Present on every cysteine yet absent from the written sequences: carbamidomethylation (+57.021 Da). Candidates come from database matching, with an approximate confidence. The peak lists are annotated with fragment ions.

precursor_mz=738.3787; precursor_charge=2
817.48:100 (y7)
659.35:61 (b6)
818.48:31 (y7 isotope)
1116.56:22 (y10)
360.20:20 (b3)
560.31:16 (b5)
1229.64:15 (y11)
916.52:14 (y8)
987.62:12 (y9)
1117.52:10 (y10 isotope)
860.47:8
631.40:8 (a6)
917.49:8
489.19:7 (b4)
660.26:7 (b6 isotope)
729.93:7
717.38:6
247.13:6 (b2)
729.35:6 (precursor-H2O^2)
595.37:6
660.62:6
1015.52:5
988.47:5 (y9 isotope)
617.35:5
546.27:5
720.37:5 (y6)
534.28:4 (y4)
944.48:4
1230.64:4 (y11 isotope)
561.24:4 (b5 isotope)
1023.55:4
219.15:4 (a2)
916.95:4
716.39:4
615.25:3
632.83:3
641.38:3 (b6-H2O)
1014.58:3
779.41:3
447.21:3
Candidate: M(+15.99)VIEAVPSVEMVR
Probability: 99%
Other candidates: none close
PTMs: oxidation on M1
Monoisotopic mass: 1474.7524 Da
Precursor error: -6.5 ppm
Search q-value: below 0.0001
Protein: glutamate-1-semialdehyde 2,1-aminomutase (AB1Y20_012004, A0AB34IPD1)
Position in protein: 133-145
Species: Prymnesium parvum
Measured neutral mass: 1474.743 Da

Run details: organism=Prymnesium parvum. Experimental condition: strain: 12B1; material: lyophilized cell pellet; extract: tryptic peptides (urea/SDS lysate). The enzyme used for digestion was trypsin. Spectra were recorded on Orbitrap Fusion using CID fragmentation. Fragments were measured at unit resolution, so match them within 0.5 m/z.